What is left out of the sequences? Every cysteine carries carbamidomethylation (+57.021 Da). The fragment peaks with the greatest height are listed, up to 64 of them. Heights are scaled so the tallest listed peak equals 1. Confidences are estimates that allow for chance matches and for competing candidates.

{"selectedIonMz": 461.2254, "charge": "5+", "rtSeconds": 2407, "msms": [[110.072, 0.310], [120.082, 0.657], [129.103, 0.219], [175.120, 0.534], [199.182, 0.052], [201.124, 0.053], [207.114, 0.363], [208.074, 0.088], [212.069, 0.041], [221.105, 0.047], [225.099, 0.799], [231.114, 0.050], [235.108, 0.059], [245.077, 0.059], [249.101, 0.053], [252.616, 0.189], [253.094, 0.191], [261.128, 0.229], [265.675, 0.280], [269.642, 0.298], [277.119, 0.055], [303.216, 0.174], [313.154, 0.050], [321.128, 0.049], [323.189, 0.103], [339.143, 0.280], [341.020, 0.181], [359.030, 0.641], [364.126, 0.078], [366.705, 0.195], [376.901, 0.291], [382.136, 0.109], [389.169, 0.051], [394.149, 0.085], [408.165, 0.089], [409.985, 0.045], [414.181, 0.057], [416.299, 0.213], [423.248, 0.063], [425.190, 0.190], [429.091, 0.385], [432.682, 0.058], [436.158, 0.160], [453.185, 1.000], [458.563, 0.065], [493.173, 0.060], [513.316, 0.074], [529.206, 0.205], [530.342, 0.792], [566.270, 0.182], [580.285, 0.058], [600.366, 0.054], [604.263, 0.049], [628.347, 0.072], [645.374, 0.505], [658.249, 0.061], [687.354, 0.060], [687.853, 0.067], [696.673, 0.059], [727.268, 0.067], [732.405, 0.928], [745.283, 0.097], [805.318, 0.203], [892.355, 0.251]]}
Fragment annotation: 175.120 y1 +R | 303.216 y2 +K | 416.299 y3 +L | 530.342 y4 +N | 265.675 y4^2+ | 645.374 y5 +N[Deamidated] | 323.189 y5^2+ | 732.405 y6 +S | 366.705 y6^2+ | 423.248 y7^2+ +L | 687.354 y11^2+ | 458.563 y11^3+ | 225.099 b2 +SH | 339.143 b3 +N | 453.185 b4 +N | 566.270 b5 +L | 513.316 y4-NH3 | 628.347 y5-NH3 | 321.128 b3-H2O | 436.158 b4-NH3 | 425.190 a4 | 201.124 internal LS | 207.114 internal SF-CO | 235.108 internal SF | 245.077 internal DE | 253.094 internal HD | 277.119 internal FE | 364.126 internal EHD-H2O | 382.136 internal EHD | 414.181 internal FEH | 529.206 internal FEHD | 110.072 imm(H) | 120.082 imm(F) | 687.853 y11^2+ 13C
Proposed sequence: SHNNLSFEHDEFLSN[Deamidated]NLKR
Posterior probability: 0.98
Matched intensity: 69% | Backbone bonds with an ion: 12 of 18 | From protein: Transmembrane protein 200A (TMEM200A, Q86VY9) | Neutral mass: 2301.091 Da

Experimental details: Species sampled: Homo sapiens. The proteins had been digested by trypsin. Spectra were acquired by HCD fragmentation.